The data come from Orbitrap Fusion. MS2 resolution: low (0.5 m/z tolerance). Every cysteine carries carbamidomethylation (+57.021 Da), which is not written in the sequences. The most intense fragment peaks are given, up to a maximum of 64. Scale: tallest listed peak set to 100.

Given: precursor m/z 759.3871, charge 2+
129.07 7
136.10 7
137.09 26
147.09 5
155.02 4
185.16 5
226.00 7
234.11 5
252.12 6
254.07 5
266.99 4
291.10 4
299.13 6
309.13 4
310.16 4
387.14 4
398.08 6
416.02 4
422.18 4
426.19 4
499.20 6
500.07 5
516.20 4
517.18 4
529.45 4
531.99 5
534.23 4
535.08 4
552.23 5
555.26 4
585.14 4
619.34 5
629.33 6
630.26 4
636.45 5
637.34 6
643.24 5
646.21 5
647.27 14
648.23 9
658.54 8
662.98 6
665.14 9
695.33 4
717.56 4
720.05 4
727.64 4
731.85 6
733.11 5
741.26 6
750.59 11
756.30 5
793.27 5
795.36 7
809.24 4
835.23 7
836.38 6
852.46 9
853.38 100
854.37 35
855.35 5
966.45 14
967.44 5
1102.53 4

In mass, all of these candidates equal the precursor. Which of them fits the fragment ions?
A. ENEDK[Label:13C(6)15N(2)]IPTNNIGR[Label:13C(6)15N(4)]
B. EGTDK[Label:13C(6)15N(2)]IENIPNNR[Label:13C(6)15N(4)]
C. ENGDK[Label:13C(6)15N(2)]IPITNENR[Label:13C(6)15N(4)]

Option C.

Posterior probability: 99%
Ion assignments:
- 853.38: y7
- 854.37: y7 isotope
- 647.27: b6-H2O
- 966.45: y8
- 750.59: precursor-H2O++
- 665.14: b6
- 658.54: b12-H2O++
- 226.00: b2-H2O
- 299.13: y2
- 398.08: b4-H2O
- 967.44: y8 isotope
- 552.23: b5
- 756.30: y6
- 185.16: y1
- 643.24: y5
- 416.02: b4
- 1102.53: y9
- 534.23: b5-H2O